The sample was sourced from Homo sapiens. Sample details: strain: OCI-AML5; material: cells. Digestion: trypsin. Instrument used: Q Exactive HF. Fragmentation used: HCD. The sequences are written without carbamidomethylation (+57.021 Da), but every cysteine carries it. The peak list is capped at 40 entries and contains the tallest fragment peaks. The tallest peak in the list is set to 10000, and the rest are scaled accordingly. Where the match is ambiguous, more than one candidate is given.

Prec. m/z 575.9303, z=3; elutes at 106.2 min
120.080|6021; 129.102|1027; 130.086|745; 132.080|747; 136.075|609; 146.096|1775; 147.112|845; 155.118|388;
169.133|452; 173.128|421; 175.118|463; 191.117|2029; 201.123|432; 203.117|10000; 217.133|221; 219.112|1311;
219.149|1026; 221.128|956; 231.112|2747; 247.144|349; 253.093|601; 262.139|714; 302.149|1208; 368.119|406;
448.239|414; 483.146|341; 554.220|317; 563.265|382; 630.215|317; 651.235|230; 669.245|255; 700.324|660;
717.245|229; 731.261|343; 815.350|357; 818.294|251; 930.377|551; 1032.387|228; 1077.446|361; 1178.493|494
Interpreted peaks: {"y1 +K": 147.112, "y2 +D": 262.139, "y4 +SV": 448.239, "y5 +D": 563.265, "y6 +H": 700.324, "y7 +D": 815.350, "y8 +D": 930.377, "y9 +F": 1077.446, "y10 +T": 1178.493, "b2 +[+26.0157]-GF": 231.112, "b3 +A": 302.149, "y1-H2O": 129.102, "y1-NH3": 130.086, "a2": 203.117, "internal-VT-CO": 173.128, "internal-FA-CO": 191.117, "internal-VT": 201.123, "internal-FA": 219.112, "internal-FV-CO": 219.149, "internal-FV": 247.144, "internal-DH": 253.093, "internal-DDH": 368.119, "internal-DDHD": 483.146, "immonium F": 120.080}
Assignment: [+26.0157]-GFAFVTFDDHDSVDK (85%)
PTMs: an acetaldehyde adduct on the N-terminus
Matched intensity: 81%
Precursor neutral mass: 1724.769 Da